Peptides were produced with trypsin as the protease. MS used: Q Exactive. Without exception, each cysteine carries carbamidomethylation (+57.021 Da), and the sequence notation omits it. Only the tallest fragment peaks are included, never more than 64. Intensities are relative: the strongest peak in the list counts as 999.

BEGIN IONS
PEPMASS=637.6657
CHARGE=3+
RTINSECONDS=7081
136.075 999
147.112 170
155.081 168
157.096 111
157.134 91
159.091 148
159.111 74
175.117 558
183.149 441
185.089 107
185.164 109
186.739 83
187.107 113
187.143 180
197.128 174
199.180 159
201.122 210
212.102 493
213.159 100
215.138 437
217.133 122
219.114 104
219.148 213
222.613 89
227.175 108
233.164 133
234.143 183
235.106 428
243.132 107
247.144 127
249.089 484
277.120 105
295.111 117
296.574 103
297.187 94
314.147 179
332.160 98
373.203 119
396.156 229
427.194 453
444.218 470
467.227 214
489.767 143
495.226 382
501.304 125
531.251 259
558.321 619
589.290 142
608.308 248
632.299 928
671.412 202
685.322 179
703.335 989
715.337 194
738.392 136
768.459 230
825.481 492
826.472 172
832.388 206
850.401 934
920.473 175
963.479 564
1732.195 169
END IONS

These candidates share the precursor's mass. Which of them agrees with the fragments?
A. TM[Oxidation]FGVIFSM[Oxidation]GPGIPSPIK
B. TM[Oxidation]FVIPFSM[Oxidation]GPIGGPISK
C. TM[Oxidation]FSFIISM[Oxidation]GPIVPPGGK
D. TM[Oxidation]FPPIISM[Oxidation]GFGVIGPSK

B
Ion types: b and y; matched: 3 for A, 11 for B, 3 for C and 6 for D.

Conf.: very high
Matched peaks:
| m/z | ion |
|---|---|
| 147.112 | y1 |
| 212.102 | internal GGP |
| 234.143 | y2 |
| 249.089 | b2 |
| 332.160 | b3-CH4SO |
| 396.156 | b3 |
| 495.226 | b4 |
| 501.304 | y5 |
| 558.321 | y6 |
| 608.308 | b5 |
| 671.412 | y7 |
| 768.459 | y8 |
| 825.481 | y9 |